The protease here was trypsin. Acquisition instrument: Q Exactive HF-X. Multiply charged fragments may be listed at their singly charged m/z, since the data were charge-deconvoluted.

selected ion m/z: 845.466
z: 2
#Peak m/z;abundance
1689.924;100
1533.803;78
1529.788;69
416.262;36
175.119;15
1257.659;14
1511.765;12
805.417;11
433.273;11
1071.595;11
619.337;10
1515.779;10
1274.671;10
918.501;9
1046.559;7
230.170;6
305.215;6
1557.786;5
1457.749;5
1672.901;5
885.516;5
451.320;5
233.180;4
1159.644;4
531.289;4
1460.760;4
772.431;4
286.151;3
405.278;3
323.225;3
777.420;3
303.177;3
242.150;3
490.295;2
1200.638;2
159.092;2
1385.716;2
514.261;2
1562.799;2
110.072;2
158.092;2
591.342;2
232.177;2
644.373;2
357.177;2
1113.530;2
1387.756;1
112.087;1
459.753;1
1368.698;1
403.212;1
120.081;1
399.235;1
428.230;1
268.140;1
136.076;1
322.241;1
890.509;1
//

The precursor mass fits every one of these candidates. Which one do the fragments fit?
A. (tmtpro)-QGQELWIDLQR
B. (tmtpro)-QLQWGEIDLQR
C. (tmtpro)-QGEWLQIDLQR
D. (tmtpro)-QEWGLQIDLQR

Option C, (tmtpro)-QGEWLQIDLQR.

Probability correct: 99%
Peak labels:
112.09 → Imm-R-NH3
158.09 → y1-NH3
159.09 → Imm-W
175.12 → y1
286.15 → y2-NH3
303.18 → y2
305.22 → cleaved tag
357.18 → internal QID
399.24 → y3-NH3
405.28 → a1
416.26 → y3
428.23 → internal WLQ
433.27 → b1
490.30 → b2
514.26 → y4-NH3
531.29 → y4
591.34 → a3
619.34 → b3
644.37 → y5
772.43 → y6
777.42 → a4
805.42 → b4
885.52 → y7
890.51 → a5
918.50 → b5
1046.56 → b6
1071.60 → y8
1159.64 → b7
1200.64 → y9
1257.66 → y10
1274.67 → b8
1387.76 → b9
1689.92 → precursor